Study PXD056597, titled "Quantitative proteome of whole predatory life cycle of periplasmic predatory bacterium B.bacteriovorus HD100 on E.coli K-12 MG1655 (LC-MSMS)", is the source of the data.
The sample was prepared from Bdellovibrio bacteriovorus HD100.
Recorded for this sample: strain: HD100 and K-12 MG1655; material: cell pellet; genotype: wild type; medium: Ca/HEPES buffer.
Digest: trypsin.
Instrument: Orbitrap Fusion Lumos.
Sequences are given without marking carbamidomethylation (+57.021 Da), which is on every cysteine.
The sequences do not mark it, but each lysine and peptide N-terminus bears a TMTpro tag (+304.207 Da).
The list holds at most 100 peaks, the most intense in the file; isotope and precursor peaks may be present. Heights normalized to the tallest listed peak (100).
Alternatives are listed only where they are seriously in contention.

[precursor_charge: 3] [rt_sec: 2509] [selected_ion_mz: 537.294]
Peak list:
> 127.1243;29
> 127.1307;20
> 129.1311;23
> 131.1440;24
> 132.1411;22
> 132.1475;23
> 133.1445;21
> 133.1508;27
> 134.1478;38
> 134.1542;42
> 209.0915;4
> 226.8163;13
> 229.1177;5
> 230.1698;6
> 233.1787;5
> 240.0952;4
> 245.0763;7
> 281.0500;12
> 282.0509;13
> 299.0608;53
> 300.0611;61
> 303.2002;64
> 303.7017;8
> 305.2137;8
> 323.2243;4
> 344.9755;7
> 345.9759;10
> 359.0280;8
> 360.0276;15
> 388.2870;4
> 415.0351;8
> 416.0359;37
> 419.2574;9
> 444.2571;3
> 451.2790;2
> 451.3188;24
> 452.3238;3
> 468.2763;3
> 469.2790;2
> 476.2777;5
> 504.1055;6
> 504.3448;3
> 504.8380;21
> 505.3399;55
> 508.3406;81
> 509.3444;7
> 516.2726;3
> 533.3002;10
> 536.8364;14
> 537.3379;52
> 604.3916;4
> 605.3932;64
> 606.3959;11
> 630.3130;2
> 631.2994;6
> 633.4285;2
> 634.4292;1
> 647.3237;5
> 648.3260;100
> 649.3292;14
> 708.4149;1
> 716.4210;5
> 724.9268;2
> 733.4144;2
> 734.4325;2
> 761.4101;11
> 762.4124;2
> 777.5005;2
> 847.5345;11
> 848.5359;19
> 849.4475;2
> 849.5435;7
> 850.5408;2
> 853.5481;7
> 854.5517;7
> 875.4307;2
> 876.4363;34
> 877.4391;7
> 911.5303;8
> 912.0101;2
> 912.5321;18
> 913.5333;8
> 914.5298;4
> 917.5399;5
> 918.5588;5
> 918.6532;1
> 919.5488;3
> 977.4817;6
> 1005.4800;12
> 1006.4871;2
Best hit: NGGDIDEPGK - 99%
Elemental formula: C56[13C]14H114N14[15N]4O24
Calculated monoisotopic mass: 1608.8604 Da
Intensity explained: 59%
Bonds covered: 9 of 9
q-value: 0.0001
Protein match: Lysine--tRNA ligase (lysS, Q6MKP9)
Protein positions: 358-367
Taxon: Bdellovibrio bacteriovorus
Measured neutral mass: 1608.860 Da
Annotated peaks: 451.32 is y1 | 508.34 is y2 | 605.39 is y3 | 303.20 is y3^2+ | 734.43 is y4 | 419.26 is b1 | 476.28 is b2 | 533.30 is b3 | 648.33 is b4 | 761.41 is b5 | 876.44 is b6 | 1005.48 is b7 | 716.42 is y4-H2O | 516.27 is b3-NH3 | 630.31 is b4-H2O | 631.30 is b4-NH3 | 733.41 is a5 | 977.48 is a7 | 229.12 is int. DI | 245.08 is int. DE | 305.21 is tag ion | 127.12 is tag reporter | 127.13 is tag reporter | 129.13 is tag reporter | 131.14 is tag reporter | 132.14 is tag reporter | 132.15 is tag reporter | 133.14 is tag reporter | 133.15 is tag reporter | 134.15 is tag reporter | 134.15 is tag reporter | 303.70 is y3^2+ isotope | 452.32 is y1 isotope | 509.34 is y2 isotope | 606.40 is y3 isotope | 649.33 is b4 isotope | 762.41 is b5 isotope | 877.44 is b6 isotope | 1006.49 is b7 isotope